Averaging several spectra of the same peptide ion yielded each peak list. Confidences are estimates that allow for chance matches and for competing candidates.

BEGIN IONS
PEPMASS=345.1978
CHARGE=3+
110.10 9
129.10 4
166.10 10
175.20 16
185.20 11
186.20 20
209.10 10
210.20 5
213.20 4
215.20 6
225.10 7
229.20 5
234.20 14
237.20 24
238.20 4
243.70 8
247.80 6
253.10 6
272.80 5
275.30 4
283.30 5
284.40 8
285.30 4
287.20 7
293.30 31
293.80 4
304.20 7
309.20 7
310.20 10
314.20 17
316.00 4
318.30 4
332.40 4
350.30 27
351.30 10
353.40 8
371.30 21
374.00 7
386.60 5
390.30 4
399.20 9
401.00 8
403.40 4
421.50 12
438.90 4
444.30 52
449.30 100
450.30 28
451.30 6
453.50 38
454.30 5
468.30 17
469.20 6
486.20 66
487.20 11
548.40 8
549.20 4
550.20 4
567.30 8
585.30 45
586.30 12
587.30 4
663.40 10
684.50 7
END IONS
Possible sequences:
1. HVLVVDHSK	0.99
Modifications: none | Molecular formula: C46H76N14O13 | Share of listed intensity explained: 50% | Cleavages seen: 7 of 8 | Taxon: Escherichia coli
Marked peaks:
y2: 234.20
y3: 371.30
y3++: 186.20
y4: 486.20
y4++: 243.70
y5: 585.30
y5++: 293.30
y6: 684.50
y7++: 399.20
b2: 237.20
b3: 350.30
b5: 548.40
b6: 663.40
b7++: 401.00
b8++: 444.30
y1-H2O: 129.10
y4-H2O: 468.30
y5-H2O: 567.30
a2: 209.10
imm. H: 110.10
y4 iso1: 487.20
y5 iso1: 586.30

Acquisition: The sample material stems from Escherichia coli. Precursors were fragmented using CID. Expect fragment mass errors of up to 0.5 m/z.